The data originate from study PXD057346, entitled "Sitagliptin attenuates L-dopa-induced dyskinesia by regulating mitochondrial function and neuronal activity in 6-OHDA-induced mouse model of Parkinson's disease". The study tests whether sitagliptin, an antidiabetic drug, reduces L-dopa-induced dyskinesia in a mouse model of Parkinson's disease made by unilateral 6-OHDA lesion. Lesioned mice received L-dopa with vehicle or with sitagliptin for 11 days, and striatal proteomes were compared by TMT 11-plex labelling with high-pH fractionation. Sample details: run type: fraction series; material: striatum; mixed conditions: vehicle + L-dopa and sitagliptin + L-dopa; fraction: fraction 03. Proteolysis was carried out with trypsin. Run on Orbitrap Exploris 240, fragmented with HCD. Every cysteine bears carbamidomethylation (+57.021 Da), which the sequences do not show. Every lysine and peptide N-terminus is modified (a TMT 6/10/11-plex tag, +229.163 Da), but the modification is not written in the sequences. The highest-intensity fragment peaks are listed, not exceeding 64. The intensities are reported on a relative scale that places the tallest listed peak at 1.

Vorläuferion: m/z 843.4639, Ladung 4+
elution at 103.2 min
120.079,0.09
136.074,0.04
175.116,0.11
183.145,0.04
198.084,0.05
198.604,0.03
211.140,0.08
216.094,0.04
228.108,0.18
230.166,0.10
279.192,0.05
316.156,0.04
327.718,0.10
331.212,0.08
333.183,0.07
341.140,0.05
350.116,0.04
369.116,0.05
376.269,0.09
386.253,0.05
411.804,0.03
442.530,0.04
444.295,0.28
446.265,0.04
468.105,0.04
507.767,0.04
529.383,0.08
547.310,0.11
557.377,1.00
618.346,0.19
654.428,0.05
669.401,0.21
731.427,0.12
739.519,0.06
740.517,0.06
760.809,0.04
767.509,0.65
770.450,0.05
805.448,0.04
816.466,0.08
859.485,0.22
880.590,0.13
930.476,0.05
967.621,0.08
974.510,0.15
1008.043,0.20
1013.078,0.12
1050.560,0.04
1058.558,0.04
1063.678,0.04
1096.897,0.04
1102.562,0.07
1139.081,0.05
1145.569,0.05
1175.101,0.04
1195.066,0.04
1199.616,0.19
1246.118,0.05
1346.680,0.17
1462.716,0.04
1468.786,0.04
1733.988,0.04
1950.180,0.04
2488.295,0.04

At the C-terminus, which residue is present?
Arginine, R.

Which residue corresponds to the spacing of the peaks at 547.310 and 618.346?
A difference of 71.036 is observed; it matches alanine (A), residue mass 71.037.

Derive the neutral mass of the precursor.
Using (m/z − 1.00728) × 4, the mass is 3369.826 Da.

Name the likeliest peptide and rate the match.
TIIPLISQCTPKVDFPQDQLATLTGR, high

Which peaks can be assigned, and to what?
ion	m/z
F immonium	120.079
y1	175.116
internal IP-CO	183.145
internal SQ-H2O	198.084
internal IP	211.140
internal SQ	216.094
tag ion	230.166
y3-NH3	316.156
b1	331.212
y3	333.183
internal PQD	341.140
b2	444.295
y4	446.265
a3	529.383
y5	547.310
b3	557.377
y6	618.346
b4	654.428
internal PKVD	669.401
y7	731.427
a5	739.519
b5	767.509
internal PKVDF	816.466
y8	859.485
b6	880.590
b7	967.621
y9	974.510
y16++	1008.043
b14++	1013.078
y17++	1058.558
y10	1102.562
y11	1199.616
y20++	1246.118
y12	1346.680

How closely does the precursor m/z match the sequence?
Using the theoretical m/z of 843.4757, one obtains an error of -14.0 ppm.

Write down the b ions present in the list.
b1, b2, b3, b4, b5, b6, b7 and b14.

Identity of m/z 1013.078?
m/z 1013.078 corresponds to b14++, i.e. the first 14 residues (TIIPLISQCTPKVD), charge 2+.